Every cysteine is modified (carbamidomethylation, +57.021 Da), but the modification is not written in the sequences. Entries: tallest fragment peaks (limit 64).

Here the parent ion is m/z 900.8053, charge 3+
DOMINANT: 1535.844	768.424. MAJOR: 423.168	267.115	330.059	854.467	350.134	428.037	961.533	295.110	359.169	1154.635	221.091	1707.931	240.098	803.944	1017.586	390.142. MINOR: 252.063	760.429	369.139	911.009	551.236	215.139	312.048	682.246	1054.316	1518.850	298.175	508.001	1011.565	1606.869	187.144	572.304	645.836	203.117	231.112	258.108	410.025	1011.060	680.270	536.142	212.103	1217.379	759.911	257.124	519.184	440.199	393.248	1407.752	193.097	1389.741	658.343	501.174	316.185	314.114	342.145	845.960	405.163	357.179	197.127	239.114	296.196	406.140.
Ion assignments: 393.248 y_3; 197.127 y_3^2+; 760.429 y_7; 1017.586 y_9; 1154.635 y_10; 1535.844 y_14; 768.424 y_14^2+; 1606.869 y_15; 803.944 y_15^2+; 1707.931 y_16; 854.467 y_16^2+; 911.009 y_17^2+; 961.533 y_18^2+; 1011.060 y_19^2+; 295.110 b_2; 423.168 b_3; 551.236 b_4; 680.270 b_5; 759.911 y_14-17^2+; 845.960 y_16-17^2+; 231.112 b_2-64; 359.169 b_3-64; 405.163 b_3-18; 406.140 b_3-17; 267.115 a_2; 187.144 int(TI-28); 212.103 int(PN); 215.139 int(TI); 239.114 int(HT); 240.098 int(QE-18); 257.124 int(QQ); 258.108 int(QE); 298.175 int(TIT-18); 316.185 int(TIT); 357.179 int(QEV); 1011.565 y_19^2+ iso1
Ranking:
- M[+15.9949]FQQEVTITAPNGLHTRPAAQFVK - 0.99
PTMs: oxidation on M1 | Molecular formula: C120H190N34O35S | Calculated monoisotopic mass: 2699.3854 Da | Cleavages seen: 13 of 23 | From protein: Phosphocarrier protein HPr (ptsH, P16481) | Species: Klebsiella pneumoniae | Neutral mass: 2699.394 Da | Residues the ladder does not order: M1-F2, P11-L14, T16-R17, P18-Q21, F22-K24

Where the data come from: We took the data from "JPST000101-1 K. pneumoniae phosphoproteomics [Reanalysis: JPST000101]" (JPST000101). The sample analysed here came from Klebsiella pneumoniae. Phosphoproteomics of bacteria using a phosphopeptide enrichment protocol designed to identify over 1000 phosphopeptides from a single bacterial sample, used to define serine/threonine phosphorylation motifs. The sample: extract: phosphopeptide enrichment. Proteolysis was carried out with trypsin. Spectrometer: TripleTOF 5600.